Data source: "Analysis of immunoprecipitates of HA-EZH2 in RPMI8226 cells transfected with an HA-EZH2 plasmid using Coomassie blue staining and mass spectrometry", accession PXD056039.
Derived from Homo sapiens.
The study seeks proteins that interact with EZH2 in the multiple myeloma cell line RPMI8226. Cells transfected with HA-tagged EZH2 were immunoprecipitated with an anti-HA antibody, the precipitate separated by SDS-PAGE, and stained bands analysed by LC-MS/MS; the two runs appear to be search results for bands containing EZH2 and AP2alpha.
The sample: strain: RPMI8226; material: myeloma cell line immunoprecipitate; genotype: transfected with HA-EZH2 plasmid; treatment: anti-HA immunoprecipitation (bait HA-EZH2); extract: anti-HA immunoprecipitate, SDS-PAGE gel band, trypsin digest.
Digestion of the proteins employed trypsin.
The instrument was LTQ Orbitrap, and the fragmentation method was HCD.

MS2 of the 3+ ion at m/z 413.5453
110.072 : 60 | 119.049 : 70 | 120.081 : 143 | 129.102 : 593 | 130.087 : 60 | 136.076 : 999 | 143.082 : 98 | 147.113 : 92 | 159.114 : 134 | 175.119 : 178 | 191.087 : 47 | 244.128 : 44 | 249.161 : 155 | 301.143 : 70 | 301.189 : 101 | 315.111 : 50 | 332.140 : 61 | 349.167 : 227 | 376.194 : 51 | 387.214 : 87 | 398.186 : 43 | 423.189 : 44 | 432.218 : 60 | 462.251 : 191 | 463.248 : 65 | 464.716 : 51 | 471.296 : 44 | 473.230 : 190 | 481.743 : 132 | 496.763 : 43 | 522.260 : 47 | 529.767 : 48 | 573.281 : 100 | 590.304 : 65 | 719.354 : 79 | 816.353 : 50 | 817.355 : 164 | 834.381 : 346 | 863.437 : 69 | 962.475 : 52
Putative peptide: YLKDEQLC[Propionamide]R
Certainty: fairly confident
Other possibilities: n/a
PTMs: propionamide on C8
Formula: C53H87N15O17S
Theoretical neutral mass: 1237.6125 Da
Precursor mass error: +1.3 ppm
Matched intensity: 57%
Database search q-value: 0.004
From protein: Lysine-specific demethylase 9 (RSBN1, Q5VWQ0)
Position in protein: 311-319
Taxon: Homo sapiens
Observed mass: 1237.614 Da
Stretches of unproven order: Y1-L2, E5-Q6
Peak assignments:
m/z 175.119: y1
m/z 349.167: y2
m/z 462.251: y3
m/z 719.354: y5
m/z 834.381: y6
m/z 962.475: y7
m/z 481.743: y7^2
m/z 332.140: y2-17
m/z 573.281: y4-17
m/z 817.355: y6-17
m/z 473.230: y7-17^2
m/z 529.767: y8-17^2
m/z 249.161: a2
m/z 244.128: internal-KD
m/z 136.076: imm Y